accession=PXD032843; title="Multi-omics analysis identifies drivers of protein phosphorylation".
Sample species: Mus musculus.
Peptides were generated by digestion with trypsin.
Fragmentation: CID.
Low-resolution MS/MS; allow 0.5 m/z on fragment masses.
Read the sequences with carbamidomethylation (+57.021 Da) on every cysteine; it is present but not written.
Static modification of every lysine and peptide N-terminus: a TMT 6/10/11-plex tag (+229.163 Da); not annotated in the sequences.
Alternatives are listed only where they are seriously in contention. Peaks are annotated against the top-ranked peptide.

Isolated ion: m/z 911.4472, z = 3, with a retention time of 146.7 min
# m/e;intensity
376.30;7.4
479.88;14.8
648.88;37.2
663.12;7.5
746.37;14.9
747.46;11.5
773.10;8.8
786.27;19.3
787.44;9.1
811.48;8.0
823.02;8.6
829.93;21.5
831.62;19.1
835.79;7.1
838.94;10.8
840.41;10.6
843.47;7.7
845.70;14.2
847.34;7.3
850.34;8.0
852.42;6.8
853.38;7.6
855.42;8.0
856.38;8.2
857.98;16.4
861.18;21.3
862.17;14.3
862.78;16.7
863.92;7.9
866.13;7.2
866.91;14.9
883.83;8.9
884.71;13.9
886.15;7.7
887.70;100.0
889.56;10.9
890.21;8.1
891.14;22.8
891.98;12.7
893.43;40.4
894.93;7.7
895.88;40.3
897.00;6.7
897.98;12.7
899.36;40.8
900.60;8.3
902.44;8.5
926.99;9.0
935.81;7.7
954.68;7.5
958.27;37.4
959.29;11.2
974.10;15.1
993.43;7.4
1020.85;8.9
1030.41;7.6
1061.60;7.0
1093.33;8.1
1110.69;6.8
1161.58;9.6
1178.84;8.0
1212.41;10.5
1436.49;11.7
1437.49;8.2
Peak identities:
y7 861.18
y8 +P 958.27
y11^2 +PQL 648.88
y15^2 889.56
y17^2 +PA 974.10
y18^2 +L 1030.41
b6 786.27
b12 1436.49
b14^2 +PQ 831.62
b15^2 +L 887.70
b19^2 1093.33
y21-H2O^2 1178.84
b15-H3PO4^2 838.94
b17-H3PO4^2 935.81
b18-H3PO4^2 993.43
b6+i 787.44
y7+i 862.17
y8+i 959.29
b12+i 1437.49
Interpretation: AGSVELPASS[+79.9663]PMPQLPPDTLEMR
Conf.: 0.70
Also possible: AGSVELPAS[+79.9663]SPMPQLPPDTLEMR, probability 0.20
The site of the modification is ambiguous.
Source protein: Ribonuclease P protein subunit p25-like protein (Rpp25l, Q99JH1)
Protein's organism: Mus musculus